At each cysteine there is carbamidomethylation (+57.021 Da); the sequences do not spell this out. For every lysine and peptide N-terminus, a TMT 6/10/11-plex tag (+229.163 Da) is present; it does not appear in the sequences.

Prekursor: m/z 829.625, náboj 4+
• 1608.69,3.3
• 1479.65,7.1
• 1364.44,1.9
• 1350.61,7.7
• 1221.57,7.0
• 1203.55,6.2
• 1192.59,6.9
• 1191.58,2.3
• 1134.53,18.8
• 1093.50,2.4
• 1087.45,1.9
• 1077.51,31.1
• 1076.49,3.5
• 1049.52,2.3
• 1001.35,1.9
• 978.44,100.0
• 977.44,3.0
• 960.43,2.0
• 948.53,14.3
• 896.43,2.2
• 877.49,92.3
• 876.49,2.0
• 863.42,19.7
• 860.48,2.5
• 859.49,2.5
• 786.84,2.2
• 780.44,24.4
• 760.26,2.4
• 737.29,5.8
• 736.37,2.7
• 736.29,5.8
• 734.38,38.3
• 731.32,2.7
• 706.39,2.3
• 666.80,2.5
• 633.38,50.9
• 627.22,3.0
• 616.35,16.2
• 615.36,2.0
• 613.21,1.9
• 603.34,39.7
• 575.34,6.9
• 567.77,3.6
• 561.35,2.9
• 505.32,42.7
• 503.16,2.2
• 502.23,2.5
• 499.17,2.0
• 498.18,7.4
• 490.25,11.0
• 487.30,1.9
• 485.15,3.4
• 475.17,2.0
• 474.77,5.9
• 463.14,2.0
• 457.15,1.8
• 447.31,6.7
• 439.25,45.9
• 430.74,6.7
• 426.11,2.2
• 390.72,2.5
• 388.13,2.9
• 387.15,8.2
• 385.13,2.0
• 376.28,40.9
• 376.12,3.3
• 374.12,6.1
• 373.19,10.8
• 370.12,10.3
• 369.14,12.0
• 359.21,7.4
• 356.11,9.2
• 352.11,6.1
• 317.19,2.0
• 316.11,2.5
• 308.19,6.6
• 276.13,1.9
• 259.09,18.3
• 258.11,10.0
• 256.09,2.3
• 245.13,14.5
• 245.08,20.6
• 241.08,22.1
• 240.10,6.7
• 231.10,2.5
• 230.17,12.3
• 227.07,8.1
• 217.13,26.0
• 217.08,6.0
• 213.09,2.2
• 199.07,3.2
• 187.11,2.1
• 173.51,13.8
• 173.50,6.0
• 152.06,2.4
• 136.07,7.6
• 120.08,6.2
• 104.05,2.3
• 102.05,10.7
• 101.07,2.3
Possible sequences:
  EMLMEDVGSEEEQEEEDEAPFQEK, probability 99%
Elemental formula: C133[13C]8H217N29[15N]2O56S2
Matched intensity: 87%
Bond coverage: 19 of 23
From protein: Nuclear ubiquitous casein and cyclin-dependent kinase substrate 1 (NUCKS1, Q9H1E3)
Location: 105-128
Taxon: Homo sapiens
Neutral mass: 3314.471 Da
Peak assignments:
* 101.07 = immonium Q
* 102.05 = immonium E
* 104.05 = immonium M
* 120.08 = immonium F
* 199.07 = internal-SE-H2O
* 217.08 = internal-SE
* 217.13 = internal-PF-CO
* 227.07 = internal-ED-H2O
* 230.17 = cleaved tag
* 231.10 = internal-EE-CO
* 240.10 = internal-EQ-H2O
* 241.08 = internal-EE-H2O
* 245.08 = internal-ED
* 245.13 = internal-PF
* 258.11 = internal-EQ
* 259.09 = internal-EE
* 276.13 = internal-FQ
* 308.19 = y3-H2O++
* 316.11 = internal-DEA
* 317.19 = y3++
* 356.11 = internal-EED-H2O
* 359.21 = b1+
* 369.14 = internal-EEQ-H2O
* 370.12 = internal-EEE-H2O
* 373.19 = internal-PFQ
* 374.12 = internal-EED
* 376.12 = internal-MED
* 376.28 = y1+
* 387.15 = internal-EEQ
* 388.13 = internal-EEE
* 390.72 = y4++
* 430.74 = y5-NH3++
* 439.25 = y5++
* 474.77 = y6++
* 475.17 = internal-SEEE
* 487.30 = y2-H2O+
* 490.25 = b2+
* 502.23 = internal-PFQE
* 503.16 = internal-EEED
* 505.32 = y2+
* 575.34 = a3+
* 603.34 = b3+
* 615.36 = y3-H2O+
* 616.35 = y3-NH3+
* 633.38 = y3+
* 734.38 = b4+
* 780.44 = y4+
* 859.49 = y5-H2O+
* 863.42 = b5+
* 877.49 = y5+
* 948.53 = y6+
* 960.43 = b6-H2O+
* 978.44 = b6+
* 1049.52 = a7+
* 1077.51 = b7+
* 1134.53 = b8+
* 1192.59 = y8+
* 1203.55 = b9-H2O+
* 1221.57 = b9+
* 1350.61 = b10+
* 1479.65 = b11+
* 1608.69 = b12+

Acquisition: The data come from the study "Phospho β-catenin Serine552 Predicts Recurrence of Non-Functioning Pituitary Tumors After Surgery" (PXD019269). The sample material stems from Homo sapiens. Conditions of this sample: material: pituitary tumour tissue; clinical group: non-functioning pituitary tumour; extract: TiO2 phosphopeptide enrichment; tmt channels: non-invasive/non-recurrent (126), invasive (127, 129), recurrent (130); fraction: bRPLC fraction 5. Digestion of the proteins employed trypsin. For these measurements the instrument was LTQ Orbitrap and fragmentation was done by HCD.